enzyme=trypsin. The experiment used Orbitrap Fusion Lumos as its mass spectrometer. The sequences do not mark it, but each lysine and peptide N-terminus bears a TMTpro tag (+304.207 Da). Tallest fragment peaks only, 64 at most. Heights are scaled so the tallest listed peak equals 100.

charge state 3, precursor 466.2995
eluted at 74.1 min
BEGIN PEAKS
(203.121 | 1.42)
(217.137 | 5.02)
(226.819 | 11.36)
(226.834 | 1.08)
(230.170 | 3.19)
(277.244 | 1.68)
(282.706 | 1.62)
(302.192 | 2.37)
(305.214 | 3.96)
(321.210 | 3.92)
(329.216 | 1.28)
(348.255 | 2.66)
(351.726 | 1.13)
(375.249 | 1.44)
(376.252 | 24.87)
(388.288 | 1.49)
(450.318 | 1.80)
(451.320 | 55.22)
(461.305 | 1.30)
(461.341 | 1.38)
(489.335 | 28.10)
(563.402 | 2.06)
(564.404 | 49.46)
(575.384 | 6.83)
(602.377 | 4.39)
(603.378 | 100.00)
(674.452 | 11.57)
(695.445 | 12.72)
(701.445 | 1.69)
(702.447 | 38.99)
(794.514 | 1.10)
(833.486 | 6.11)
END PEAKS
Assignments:
y1 +K	451.32
y2 +L	564.40
y2^2+	282.71
y3 +M	695.45
y4 +V	794.51
b1 +A	376.25
b2 +L	489.34
b3 +N	603.38
b4 +V	702.45
b5 +M	833.49
a1	348.26
a2	461.34
a3	575.38
a4	674.45
tag ion	305.21
Putative peptide: ALNVMLK [0.99]
Elemental formula: C51[13C]14H115N11[15N]4O15S
Calculated monoisotopic mass: 1395.8769 Da
Error: -0.2 ppm
Matched intensity: 88%
Bonds covered: 6 of 6
Residues whose order the peaks leave open: none